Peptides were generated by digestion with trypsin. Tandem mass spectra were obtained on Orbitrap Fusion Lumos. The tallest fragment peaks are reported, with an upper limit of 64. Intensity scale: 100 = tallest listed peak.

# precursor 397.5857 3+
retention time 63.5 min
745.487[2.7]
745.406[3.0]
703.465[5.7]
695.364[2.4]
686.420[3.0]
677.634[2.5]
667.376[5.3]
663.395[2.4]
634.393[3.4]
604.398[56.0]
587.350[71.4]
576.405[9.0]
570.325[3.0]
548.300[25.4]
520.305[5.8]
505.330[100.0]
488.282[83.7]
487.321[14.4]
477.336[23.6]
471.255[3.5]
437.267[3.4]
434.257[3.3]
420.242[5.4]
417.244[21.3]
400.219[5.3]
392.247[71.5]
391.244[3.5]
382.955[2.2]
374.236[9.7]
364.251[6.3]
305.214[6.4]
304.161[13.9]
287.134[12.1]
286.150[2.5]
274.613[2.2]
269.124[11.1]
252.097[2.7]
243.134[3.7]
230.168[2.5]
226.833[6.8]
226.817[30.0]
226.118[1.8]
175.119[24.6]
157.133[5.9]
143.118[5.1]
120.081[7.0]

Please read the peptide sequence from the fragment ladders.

The precursor ion (m/z 397.5857, charge 3+) has a neutral mass of 1189.735 Da.

y ions in order from the C-terminus, measured from water plus a proton (19.018):
y1 175.119: +156.101 = R
y2 304.161: +129.042 = E
y3 417.244: +113.083 = L/I
y4 488.282: +71.038 = A
y5 587.350: +99.068 = V
y6 686.420: +99.070 = V
MH+ - last y ion: 504.32 = a gap that could be L/I + S, or T + V, after taking off the terminal +304.21

b ions, from the N-terminus, starting at a proton (1.007):
b1 392.247: +391.240 = S with the terminal +304.21
b2 505.330: +113.083 = L/I
b3 604.398: +99.068 = V
b4 703.465: +99.067 = V

Answer: the peptide is (tmtpro)-SIVVAIER, with calculated mass 1189.736 Da. Telling L from I takes more than these masses.

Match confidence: 99%
Peak annotations: y1 = 175.119 | y2 = 304.161 | y3 = 417.244 | y4 = 488.282 | y5 = 587.350 | y6 = 686.420 | b1 = 392.247 | b2 = 505.330 | b3 = 604.398 | b4 = 703.465 | y2-H2O = 286.150 | y2-NH3 = 287.134 | y3-NH3 = 400.219 | y4-NH3 = 471.255 | y5-NH3 = 570.325 | b2-H2O = 487.321 | a1 = 364.251 | a2 = 477.336 | a3 = 576.405 | int. IE = 243.134 | intact tag = 305.214